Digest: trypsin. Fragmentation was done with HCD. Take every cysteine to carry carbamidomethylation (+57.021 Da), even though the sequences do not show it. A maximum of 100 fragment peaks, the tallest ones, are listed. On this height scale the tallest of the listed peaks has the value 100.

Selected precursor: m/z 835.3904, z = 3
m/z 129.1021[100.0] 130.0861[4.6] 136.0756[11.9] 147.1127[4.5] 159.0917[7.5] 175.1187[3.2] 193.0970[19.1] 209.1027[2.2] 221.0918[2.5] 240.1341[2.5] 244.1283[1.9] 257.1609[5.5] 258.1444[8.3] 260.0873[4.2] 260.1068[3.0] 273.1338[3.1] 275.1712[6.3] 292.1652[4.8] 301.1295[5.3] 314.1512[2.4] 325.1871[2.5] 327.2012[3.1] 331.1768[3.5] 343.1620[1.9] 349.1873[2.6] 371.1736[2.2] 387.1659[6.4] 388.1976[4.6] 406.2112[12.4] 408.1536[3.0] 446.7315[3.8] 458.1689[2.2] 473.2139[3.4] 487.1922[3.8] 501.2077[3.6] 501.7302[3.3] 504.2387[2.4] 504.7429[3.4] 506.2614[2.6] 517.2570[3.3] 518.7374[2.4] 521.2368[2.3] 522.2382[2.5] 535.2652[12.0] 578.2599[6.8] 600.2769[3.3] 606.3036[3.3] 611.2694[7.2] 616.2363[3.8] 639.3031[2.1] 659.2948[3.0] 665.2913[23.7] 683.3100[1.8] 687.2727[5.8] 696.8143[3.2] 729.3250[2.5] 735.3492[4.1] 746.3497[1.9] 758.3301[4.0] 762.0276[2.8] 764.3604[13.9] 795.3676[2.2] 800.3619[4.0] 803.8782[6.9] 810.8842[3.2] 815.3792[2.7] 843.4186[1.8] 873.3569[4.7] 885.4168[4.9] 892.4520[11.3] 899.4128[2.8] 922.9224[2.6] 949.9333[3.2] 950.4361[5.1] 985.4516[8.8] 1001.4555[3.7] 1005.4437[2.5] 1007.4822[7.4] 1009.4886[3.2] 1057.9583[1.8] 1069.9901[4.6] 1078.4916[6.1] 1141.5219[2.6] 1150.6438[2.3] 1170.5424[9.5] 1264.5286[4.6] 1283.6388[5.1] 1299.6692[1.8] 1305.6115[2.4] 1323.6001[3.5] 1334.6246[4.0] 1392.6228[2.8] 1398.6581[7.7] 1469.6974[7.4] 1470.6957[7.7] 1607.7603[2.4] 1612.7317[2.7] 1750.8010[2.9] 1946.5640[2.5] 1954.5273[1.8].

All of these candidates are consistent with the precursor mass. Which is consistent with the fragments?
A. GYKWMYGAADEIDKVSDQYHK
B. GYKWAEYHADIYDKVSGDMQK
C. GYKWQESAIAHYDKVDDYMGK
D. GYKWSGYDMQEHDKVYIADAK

B, namely GYKWAEYHADIYDKVSGDMQK. Count of matched b and y ions: 6 for A, 26 for B, 7 for C and 6 for D.

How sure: confident
Assignments:
129.1021  y1-H2O
130.0861  y1-NH3
136.0756  imm. Y
147.1127  y1
159.0917  imm. W
193.0970  a2
209.1027  int. HA
221.0918  b2
244.1283  int. DK
257.1609  y2-H2O
258.1444  y2-NH3
260.0873  int. SGD
260.1068  int. MQ
273.1338  int. YH-CO
275.1712  y2
292.1652  int. YK
301.1295  int. YH
331.1768  b3-H2O
349.1873  b3
387.1659  int. WAE
406.2112  y3
446.7315  y8++
487.1922  int. YHAD
501.2077  int. AEYH
506.2614  int. YDKV
517.2570  b4-H2O
521.2368  y4
535.2652  b4
578.2599  y5
606.3036  b5
611.2694  b10++
659.2948  b11-NH3++
665.2913  y6
735.3492  b6
746.3497  y7-H2O
762.0276  y19+++
764.3604  y7
795.3676  y14-NH3++
803.8782  y14++
885.4168  y15++
892.4520  y8
949.9333  y16++
950.4361  y16++ iso1
985.4516  y17++
1007.4822  y9
1078.4916  y18++
1170.5424  y10
1283.6388  y11
1334.6246  b11
1398.6581  y12
1469.6974  y13
1470.6957  y13 iso1